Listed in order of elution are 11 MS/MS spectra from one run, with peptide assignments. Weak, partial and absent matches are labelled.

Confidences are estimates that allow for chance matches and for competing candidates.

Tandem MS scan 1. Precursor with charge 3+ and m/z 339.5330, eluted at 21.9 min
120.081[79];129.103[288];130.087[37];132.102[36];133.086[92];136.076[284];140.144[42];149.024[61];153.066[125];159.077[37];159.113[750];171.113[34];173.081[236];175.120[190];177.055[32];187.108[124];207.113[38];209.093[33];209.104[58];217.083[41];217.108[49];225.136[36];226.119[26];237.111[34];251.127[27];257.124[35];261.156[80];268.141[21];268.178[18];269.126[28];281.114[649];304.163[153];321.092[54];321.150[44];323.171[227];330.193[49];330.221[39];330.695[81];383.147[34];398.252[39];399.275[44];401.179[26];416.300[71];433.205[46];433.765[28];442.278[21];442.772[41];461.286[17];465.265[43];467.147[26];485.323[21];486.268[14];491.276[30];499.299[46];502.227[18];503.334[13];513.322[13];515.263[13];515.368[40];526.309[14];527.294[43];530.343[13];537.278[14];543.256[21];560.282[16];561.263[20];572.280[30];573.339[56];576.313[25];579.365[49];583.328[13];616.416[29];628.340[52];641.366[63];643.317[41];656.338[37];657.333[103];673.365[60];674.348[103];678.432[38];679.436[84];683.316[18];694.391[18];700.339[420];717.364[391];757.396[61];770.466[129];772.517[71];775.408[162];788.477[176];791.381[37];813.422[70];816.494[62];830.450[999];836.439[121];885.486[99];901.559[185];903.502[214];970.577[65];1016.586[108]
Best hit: DERTVRKI
How sure: 0.90
Lower-ranked matches: none found
Calculated mass: 1015.5774 Da; Error: -0.3 ppm; Bonds covered: 7 of 7
Peak identities: 132.102 = y1 | 217.083 = a2 | 399.275 = y3-NH3 | 401.179 = b3 | 416.300 = y3 | 442.278 = y7-H2O++ | 442.772 = y7-NH3++ | 502.227 = b4 | 515.368 = y4 | 616.416 = y5 | 757.396 = b6 | 772.517 = y6 | 885.486 = b7 | 901.559 = y7 | 1016.586 = p

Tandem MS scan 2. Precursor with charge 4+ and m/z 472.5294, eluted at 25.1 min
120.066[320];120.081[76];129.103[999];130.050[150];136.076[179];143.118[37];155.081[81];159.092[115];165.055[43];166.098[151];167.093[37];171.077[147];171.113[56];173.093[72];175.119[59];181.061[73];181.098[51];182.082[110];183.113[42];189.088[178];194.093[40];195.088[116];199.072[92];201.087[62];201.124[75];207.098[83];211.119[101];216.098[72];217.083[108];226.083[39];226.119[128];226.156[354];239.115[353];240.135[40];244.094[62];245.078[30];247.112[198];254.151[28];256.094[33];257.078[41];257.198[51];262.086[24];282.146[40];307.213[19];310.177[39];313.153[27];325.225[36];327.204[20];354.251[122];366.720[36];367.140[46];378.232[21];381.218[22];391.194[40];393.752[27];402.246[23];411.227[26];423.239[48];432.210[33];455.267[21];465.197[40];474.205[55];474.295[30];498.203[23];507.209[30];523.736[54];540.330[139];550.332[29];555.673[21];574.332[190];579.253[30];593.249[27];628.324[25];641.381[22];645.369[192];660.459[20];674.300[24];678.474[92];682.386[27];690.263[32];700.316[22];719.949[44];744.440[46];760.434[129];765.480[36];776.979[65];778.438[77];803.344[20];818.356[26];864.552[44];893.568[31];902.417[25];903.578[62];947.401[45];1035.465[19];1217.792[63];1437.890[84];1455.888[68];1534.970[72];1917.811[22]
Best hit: HTPKKWPKKPKVPQST
How sure: 0.90
Lower-ranked matches: none found
Calculated mass: 1886.0890 Da; Error: -0.3 ppm; Bonds covered: 6 of 15; Species: Homo sapiens
Peak identities: 120.066 = y1 | 159.092 = imm W | 189.088 = y2-H2O | 207.098 = y2 | 211.119 = a2 | 239.115 = b2 | 313.153 = internal PQS | 325.225 = internal PKV | 327.204 = internal TPK | 354.251 = internal PKK | 432.210 = y4 | 540.330 = internal PKKW | 550.332 = y14+++ | 760.434 = b6-H2O | 765.480 = internal PKKWPK | 776.979 = b13++ | 778.438 = b6 | 1437.890 = b12-H2O | 1455.888 = b12

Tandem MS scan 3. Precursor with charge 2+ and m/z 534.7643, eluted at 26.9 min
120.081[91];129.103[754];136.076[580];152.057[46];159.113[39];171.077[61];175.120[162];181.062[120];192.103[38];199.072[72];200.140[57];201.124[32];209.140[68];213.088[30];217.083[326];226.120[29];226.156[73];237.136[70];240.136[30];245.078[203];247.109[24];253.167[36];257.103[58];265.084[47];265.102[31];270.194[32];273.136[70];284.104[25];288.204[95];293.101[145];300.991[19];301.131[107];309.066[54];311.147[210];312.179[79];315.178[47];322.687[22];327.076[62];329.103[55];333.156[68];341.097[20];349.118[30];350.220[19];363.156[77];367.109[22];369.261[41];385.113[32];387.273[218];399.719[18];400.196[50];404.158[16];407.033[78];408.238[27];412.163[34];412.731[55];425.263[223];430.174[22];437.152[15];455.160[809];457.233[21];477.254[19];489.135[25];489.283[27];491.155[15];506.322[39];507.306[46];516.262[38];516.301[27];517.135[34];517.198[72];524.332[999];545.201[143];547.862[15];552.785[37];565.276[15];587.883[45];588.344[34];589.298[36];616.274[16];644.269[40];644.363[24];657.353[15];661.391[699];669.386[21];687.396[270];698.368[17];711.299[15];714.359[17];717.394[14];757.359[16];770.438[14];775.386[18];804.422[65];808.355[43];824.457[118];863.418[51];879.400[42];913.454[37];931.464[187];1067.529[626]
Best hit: DEYHVIRH
How sure: 0.99
Lower-ranked matches: none found
Calculated mass: 1067.5148 Da; Error: -0.7 ppm; Bonds covered: 7 of 7; Species: Homo sapiens
Peak identities: 136.076 = imm Y | 217.083 = a2 | 245.078 = b2 | 312.179 = y2 | 322.687 = y5-NH3++ | 350.220 = internal HVI | 369.261 = internal VIR | 408.238 = y3-NH3 | 412.163 = internal EYH-H2O | 412.731 = y6++ | 425.263 = y3 | 430.174 = internal EYH | 457.233 = b7++ | 477.254 = y7++ | 506.322 = y4-H2O | 507.306 = y4-NH3 | 524.332 = y4 | 545.201 = b4 | 616.274 = a5 | 644.269 = b5 | 644.363 = y5-NH3 | 661.391 = y5 | 757.359 = b6 | 824.457 = y6 | 913.454 = b7

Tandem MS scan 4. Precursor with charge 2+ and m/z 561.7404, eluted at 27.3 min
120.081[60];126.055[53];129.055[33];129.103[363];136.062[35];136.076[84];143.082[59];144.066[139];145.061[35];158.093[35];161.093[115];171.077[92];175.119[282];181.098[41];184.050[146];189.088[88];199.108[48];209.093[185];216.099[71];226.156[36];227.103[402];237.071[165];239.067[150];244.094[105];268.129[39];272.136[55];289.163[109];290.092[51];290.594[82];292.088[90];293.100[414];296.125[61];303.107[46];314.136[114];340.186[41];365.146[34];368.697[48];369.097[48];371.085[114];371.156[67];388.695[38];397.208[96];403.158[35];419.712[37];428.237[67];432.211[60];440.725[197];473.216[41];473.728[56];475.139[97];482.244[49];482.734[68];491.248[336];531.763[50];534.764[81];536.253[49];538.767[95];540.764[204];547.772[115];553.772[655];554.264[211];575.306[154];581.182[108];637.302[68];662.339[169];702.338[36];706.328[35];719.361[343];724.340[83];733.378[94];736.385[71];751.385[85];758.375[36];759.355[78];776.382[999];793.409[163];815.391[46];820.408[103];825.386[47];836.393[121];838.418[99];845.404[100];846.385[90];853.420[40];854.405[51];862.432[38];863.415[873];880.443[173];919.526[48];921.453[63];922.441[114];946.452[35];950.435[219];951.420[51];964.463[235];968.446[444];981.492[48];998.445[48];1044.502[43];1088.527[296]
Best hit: NEMM(+15.99)KSHVM
How sure: 0.25
Lower-ranked matches: NEM(+15.99)MKSHVM (prob. 0.10)
The doubt is over which residue is modified.
Peak identities under the best match: 216.099 = a2 | 244.094 = b2 | 473.216 = y4 | 815.391 = y7-CH4SO

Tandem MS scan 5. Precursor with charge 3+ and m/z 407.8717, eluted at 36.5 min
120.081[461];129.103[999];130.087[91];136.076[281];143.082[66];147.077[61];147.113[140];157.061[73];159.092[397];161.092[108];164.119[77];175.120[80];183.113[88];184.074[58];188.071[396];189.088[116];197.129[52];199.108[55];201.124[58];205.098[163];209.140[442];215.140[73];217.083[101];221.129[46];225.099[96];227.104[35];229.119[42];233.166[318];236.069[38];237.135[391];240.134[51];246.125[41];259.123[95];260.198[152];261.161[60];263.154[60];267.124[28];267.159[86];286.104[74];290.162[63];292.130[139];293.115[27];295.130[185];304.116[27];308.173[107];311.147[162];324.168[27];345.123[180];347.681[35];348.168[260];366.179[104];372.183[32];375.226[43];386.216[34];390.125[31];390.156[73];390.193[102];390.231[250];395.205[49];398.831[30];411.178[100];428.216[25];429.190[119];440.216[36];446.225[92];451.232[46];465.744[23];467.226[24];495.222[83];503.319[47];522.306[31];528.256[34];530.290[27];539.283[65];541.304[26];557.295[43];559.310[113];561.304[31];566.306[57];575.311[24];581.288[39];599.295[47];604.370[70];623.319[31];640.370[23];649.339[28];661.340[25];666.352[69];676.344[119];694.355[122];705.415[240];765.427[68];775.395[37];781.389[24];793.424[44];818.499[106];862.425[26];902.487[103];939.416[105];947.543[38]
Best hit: HVEEKAVHSW
How sure: 0.99
Lower-ranked matches: none found
Calculated mass: 1220.5938 Da; Error: -0.4 ppm; Bonds covered: 8 of 9; Species: Homo sapiens
Peak identities: 159.092 = imm W | 205.098 = y1 | 209.140 = a2 | 237.135 = b2 | 292.130 = y2 | 308.173 = internal AVH | 324.168 = internal VHS | 347.681 = b6++ | 348.168 = b3-H2O | 366.179 = b3 | 395.205 = internal AVHS | 411.178 = y3-H2O | 429.190 = y3 | 465.744 = b8++ | 467.226 = a4 | 495.222 = b4 | 528.256 = y4 | 581.288 = y5-H2O | 599.295 = y5 | 623.319 = b5 | 676.344 = b6-H2O | 694.355 = b6 | 765.427 = a7 | 793.424 = b7

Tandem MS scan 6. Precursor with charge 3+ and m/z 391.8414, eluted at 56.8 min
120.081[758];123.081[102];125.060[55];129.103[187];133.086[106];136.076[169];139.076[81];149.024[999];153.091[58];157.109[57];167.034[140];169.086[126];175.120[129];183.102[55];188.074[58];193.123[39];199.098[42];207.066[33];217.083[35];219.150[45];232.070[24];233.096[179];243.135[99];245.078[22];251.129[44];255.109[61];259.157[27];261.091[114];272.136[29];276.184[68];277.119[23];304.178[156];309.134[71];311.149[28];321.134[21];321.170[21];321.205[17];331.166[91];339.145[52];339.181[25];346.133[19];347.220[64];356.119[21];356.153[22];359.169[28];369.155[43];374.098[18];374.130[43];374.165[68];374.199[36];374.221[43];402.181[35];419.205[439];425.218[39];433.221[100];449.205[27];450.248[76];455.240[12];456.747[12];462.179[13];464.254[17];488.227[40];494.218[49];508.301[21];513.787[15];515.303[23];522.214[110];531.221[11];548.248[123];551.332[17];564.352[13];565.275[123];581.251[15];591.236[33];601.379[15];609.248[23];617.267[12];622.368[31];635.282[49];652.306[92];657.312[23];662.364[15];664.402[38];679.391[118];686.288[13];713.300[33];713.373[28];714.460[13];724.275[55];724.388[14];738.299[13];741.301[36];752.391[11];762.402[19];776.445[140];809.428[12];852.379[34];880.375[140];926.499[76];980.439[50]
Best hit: RFDCSDRQF
How sure: 0.99
Lower-ranked matches: none found
Calculated mass: 1172.5033 Da; Error: -0.8 ppm; Bonds covered: 6 of 8; Species: Homo sapiens
Peak identities: 120.081 = imm F | 276.184 = a2 | 277.119 = y2-NH3 | 304.178 = b2 | 359.169 = internal SDR | 369.155 = y6-H2O++ | 402.181 = b3-NH3 | 419.205 = b3 | 433.221 = y3-NH3 | 450.248 = y3 | 462.179 = internal CSDR | 494.218 = a4 | 522.214 = b4 | 548.248 = y4-NH3 | 565.275 = y4 | 581.251 = a5 | 591.236 = b5-H2O | 609.248 = b5 | 635.282 = y5-NH3 | 652.306 = y5 | 724.275 = b6 | 852.379 = a7 | 880.375 = b7

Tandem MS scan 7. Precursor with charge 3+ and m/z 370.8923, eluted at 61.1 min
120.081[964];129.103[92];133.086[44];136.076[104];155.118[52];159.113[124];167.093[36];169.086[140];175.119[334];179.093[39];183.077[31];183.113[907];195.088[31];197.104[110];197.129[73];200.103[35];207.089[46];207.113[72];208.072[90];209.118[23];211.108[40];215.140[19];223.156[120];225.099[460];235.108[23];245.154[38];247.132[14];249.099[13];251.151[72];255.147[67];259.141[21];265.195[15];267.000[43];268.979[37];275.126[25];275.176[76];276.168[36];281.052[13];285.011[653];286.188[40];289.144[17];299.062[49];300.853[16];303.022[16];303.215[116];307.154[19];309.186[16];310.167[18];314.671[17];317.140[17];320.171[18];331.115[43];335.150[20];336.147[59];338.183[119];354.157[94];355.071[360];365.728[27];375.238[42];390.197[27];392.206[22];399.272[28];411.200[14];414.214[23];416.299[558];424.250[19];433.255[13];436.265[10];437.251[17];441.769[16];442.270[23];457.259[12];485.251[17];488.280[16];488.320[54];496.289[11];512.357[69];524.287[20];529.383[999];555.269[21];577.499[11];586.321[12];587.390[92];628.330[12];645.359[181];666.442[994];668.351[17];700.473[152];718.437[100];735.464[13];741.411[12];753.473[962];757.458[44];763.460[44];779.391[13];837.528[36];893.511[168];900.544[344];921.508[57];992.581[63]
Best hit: SVSHLVLVTR
How sure: 0.90
Lower-ranked matches: none found
Calculated mass: 1109.6557 Da; Error: -0.6 ppm; Bonds covered: 7 of 9; Species: Homo sapiens
Peak identities: 159.113 = a2 | 175.119 = y1 | 259.141 = y2-NH3 | 276.168 = y2 | 375.238 = y3 | 411.200 = b4 | 488.320 = y4 | 496.289 = a5 | 524.287 = b5 | 587.390 = y5 | 700.473 = y6 | 837.528 = y7

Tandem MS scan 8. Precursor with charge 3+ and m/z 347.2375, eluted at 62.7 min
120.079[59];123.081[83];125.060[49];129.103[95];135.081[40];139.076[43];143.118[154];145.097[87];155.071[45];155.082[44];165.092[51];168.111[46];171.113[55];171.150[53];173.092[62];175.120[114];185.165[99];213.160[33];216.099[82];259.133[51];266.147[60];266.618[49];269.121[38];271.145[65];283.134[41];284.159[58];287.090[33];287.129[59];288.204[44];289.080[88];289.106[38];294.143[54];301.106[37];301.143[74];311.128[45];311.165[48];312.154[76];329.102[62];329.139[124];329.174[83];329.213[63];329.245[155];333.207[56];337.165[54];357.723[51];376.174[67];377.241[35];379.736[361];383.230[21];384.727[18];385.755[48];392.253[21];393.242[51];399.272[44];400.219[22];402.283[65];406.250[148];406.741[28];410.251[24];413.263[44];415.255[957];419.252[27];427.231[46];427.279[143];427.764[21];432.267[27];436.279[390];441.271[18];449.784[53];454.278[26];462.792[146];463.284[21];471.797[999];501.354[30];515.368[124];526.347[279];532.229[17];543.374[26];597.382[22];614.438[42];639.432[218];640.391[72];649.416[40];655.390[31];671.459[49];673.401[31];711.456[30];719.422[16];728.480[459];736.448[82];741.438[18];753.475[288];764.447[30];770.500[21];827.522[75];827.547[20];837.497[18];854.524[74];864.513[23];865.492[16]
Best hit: IVVGGVLVKR
How sure: 0.90
Lower-ranked matches: none found
Calculated mass: 1038.6913 Da; Error: -0.7 ppm; Bonds covered: 7 of 9; Species: Homo sapiens
Peak identities: 175.120 = y1 | 185.165 = a2 | 213.160 = b2 | 402.283 = y3 | 515.368 = y4 | 614.438 = y5 | 671.459 = y6 | 711.456 = y7-NH3 | 728.480 = y7 | 827.547 = y8

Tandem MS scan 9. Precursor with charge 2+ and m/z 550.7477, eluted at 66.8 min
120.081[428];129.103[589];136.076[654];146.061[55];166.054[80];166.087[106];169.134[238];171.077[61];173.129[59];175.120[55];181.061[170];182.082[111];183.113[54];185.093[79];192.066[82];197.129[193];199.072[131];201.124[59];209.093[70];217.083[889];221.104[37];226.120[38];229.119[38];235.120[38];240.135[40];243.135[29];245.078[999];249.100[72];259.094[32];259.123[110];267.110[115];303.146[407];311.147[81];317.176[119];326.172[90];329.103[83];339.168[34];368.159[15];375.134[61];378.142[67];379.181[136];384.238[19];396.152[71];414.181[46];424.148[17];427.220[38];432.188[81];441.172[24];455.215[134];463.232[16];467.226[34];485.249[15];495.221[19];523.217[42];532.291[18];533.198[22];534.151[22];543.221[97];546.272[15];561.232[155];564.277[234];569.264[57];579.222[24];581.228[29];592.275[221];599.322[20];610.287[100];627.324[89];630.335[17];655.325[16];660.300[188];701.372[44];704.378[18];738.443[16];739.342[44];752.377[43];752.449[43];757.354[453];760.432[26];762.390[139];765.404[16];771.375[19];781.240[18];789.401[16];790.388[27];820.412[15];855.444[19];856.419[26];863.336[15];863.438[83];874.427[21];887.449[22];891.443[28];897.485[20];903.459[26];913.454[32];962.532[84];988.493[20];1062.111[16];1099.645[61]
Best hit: DEVPVEEHF
How sure: 0.99
Lower-ranked matches: none found
Calculated mass: 1099.4822 Da; Error: -1.2 ppm; Bonds covered: 7 of 8; Species: Homo sapiens
Peak identities: 120.081 = imm F | 166.087 = y1 | 169.134 = internal VP-CO | 197.129 = internal VP | 201.124 = internal EV-CO | 217.083 = a2 | 229.119 = internal EV | 245.078 = b2 | 249.100 = internal EH-H2O | 259.094 = internal EE | 267.110 = internal EH | 303.146 = y2 | 326.172 = internal EVP | 378.142 = internal EEH-H2O | 379.181 = y6++ | 396.152 = internal EEH | 414.181 = y3-H2O | 432.188 = y3 | 455.215 = internal PVEE | 495.221 = internal VEEH | 543.221 = y4-H2O | 561.232 = y4 | 592.275 = internal PVEEH | 660.300 = y5 | 739.342 = y6-H2O | 757.354 = y6 | 856.419 = y7

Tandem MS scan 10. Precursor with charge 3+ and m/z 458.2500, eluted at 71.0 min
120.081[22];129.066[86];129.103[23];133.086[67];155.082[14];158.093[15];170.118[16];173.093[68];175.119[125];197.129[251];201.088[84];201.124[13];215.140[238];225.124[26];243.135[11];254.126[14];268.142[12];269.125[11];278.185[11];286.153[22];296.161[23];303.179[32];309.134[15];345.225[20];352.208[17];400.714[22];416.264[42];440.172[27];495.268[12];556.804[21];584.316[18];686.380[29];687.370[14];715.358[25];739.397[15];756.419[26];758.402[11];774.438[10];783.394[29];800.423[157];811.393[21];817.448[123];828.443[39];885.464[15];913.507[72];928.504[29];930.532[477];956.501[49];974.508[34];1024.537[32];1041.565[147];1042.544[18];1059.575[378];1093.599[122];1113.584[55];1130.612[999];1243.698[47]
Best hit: EIAEINRMIQR
How sure: 0.85
Lower-ranked matches: EIAELNRMIQR (prob. 0.15)
Leucine and isoleucine cannot be told apart here.
Calculated mass: 1371.7293 Da; Error: -0.8 ppm; Bonds covered: 9 of 10
Peak identities under the best match: 158.093 = y1-NH3 | 173.093 = internal AE-CO | 175.119 = y1 | 201.088 = internal AE | 215.140 = a2 | 225.124 = b2-H2O | 243.135 = b2 | 286.153 = y2-NH3 | 296.161 = b3-H2O | 303.179 = y2 | 352.208 = y5++ | 400.714 = y6-NH3++ | 416.264 = y3 | 556.804 = y9-H2O++ | 686.380 = y5-NH3 | 800.423 = y6-NH3 | 817.448 = y6 | 913.507 = y7-NH3 | 930.532 = y7 | 1041.565 = y8-H2O | 1042.544 = y8-NH3 | 1059.575 = y8 | 1113.584 = y9-NH3 | 1130.612 = y9 | 1243.698 = y10

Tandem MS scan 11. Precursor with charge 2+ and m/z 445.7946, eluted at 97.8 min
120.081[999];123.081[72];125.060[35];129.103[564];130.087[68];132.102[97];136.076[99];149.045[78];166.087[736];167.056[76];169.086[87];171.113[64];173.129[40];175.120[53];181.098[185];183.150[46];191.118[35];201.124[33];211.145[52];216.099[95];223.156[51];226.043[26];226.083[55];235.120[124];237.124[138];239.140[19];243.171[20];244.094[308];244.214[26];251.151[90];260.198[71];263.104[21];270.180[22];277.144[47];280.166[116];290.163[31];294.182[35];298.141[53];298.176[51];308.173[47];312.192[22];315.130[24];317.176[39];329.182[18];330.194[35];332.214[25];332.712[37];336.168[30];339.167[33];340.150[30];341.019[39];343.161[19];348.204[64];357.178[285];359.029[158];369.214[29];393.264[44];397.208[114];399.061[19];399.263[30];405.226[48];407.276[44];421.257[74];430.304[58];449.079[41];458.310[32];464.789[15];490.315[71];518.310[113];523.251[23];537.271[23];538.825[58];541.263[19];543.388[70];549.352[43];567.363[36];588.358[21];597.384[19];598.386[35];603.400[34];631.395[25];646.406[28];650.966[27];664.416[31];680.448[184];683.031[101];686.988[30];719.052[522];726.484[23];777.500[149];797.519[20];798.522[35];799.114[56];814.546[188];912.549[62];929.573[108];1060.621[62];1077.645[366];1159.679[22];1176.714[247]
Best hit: LPHLGLKL
How sure: 0.90
Lower-ranked matches: none found
Calculated mass: 889.5749 Da; Error: -0.3 ppm; Bonds covered: 7 of 7; Species: Homo sapiens
Peak identities: 132.102 = y1 | 183.150 = a2 | 211.145 = b2 | 243.171 = y2-NH3 | 260.198 = y2 | 330.194 = b3-H2O | 332.214 = y6-NH3++ | 348.204 = b3 | 430.304 = y4 | 490.315 = a5 | 518.310 = b5 | 543.388 = y5 | 603.400 = a6 | 631.395 = b6 | 680.448 = y6 | 777.500 = y7

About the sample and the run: Sample from Homo sapiens. Digestion: none; peptides measured without protease treatment. Source instrument: orbitrap.